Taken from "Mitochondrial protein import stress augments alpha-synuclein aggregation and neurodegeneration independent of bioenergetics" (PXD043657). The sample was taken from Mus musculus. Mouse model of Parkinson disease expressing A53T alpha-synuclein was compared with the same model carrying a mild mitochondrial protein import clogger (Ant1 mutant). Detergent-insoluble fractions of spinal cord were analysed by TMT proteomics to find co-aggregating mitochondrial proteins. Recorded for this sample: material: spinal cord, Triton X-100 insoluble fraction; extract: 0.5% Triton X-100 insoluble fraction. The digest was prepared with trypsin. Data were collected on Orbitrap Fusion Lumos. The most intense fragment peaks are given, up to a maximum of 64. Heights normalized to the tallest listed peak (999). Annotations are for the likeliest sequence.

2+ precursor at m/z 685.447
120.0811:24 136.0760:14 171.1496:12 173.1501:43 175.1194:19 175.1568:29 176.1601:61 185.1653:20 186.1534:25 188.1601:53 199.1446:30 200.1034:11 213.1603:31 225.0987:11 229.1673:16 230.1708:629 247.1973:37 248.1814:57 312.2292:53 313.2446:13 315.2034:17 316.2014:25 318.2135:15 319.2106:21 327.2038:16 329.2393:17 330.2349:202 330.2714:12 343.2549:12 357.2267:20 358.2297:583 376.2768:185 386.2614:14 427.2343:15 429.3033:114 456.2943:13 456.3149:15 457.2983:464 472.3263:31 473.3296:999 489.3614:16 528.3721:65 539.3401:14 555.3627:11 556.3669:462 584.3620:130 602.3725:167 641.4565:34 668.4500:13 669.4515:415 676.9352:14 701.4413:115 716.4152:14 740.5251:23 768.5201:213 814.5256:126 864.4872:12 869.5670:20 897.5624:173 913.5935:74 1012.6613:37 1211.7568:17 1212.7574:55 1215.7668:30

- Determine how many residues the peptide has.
  It has 8 residues.

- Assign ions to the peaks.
  473.33 [y2+]; 230.17 [intact tag]; 358.23 [b1+]; 457.30 [b2+]; 556.37 [b3+]; 669.45 [b4+]; 768.52 [b5+]; 330.23 [a1+]; 376.28 [y1+]; 897.56 [b6+]; 602.37 [y3+]; 584.36 [y3-H2O+]; 814.53 [y5+]; 701.44 [y4+]; 429.30 [a2+]; 913.59 [y6+]; 528.37 [a3+]; 312.23 [int VVL]; 1012.66 [y7+]; 641.46 [a4+]; 213.16 [int VL]; 199.14 [int VV]; 740.53 [a5+]; 869.57 [a6+]; 185.17 [int VL-CO]; 539.34 [b3-NH3+]; 676.94 [precursor-NH3++]; 171.15 [int VV-CO]

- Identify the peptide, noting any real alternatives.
  [+229.1629]-QVVLVEPK[+229.1629]
Chance of being right: 0.99

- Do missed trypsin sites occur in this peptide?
  None present.

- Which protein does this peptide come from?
  2',3'-cyclic-nucleotide 3'-phosphodiesterase (Cnp, P16330), residues 143 to 150.

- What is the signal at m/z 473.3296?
  The ion at m/z 473.3296 is y2+, corresponding to the last 2 residues (PK), charge 1+.

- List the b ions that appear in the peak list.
  b1, b2, b3, b4, b5 and b6.